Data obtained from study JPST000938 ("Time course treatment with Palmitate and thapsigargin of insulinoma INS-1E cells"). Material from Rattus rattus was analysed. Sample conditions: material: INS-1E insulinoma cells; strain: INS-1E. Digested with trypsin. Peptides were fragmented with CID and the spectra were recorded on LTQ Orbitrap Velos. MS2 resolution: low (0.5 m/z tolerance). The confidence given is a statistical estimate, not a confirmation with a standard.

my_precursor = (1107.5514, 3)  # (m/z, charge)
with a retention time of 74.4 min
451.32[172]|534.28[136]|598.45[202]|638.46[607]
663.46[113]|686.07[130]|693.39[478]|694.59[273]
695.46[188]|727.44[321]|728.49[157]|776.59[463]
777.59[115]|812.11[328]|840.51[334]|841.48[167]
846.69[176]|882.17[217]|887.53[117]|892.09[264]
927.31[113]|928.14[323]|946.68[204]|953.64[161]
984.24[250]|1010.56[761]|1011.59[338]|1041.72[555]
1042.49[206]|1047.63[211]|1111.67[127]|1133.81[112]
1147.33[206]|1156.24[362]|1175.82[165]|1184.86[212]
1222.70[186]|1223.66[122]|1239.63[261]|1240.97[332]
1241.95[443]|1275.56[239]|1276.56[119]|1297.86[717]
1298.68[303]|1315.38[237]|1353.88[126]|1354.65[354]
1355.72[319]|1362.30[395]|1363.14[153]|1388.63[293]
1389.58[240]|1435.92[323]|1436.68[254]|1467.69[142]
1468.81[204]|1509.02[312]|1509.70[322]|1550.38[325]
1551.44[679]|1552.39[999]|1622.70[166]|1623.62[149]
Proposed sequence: [+304.2054]-TATN[+0.9840]GHC[+57.0215]IDIYAC[+57.0215]ALDQTGLLEM[+15.9949]K[+304.2054]
Probability: 95%
Competing matches: nothing close
Mods: an iTRAQ 8-plex tag on the N-terminus, deamidation on N4, carbamidomethylation on C7, carbamidomethylation on C13, oxidation on M23 and an iTRAQ 8-plex tag on K24
Chemical formula: C127[13C]14H230N36[15N]2O47S3
Calculated mass: 3319.6348 Da
Precursor error: -0.7 ppm
Share of listed intensity explained: 60%
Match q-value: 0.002
Order taken from the database: T1-N4, G5-H6, C7-D9
Fragment ions:
y1 451.32
y2 598.45
y3 727.44
y4 840.51
y5 953.64
y6 1010.56
y7 1111.67
y8 1239.63
y9 1354.65
y10 1467.69
b4 693.39
b6 887.53
b9 1275.56
b9++ 638.46
b10 1388.63
b11++ 776.59
b12 1622.70
b12++ 812.11
b13++ 892.09
b14++ 927.31
b15++ 984.24
b16++ 1041.72
b18++ 1156.24
b19++ 1184.86
b20++ 1240.97
b21++ 1297.86
b22++ 1362.30
b23++ 1435.92
y8-NH3 1222.70
y3 iso1 728.49
y4 iso1 841.48
y6 iso1 1011.59
y8-NH3 iso1 1223.66
b9 iso1 1276.56
y9 iso1 1355.72
b10 iso1 1389.58
b12 iso1 1623.62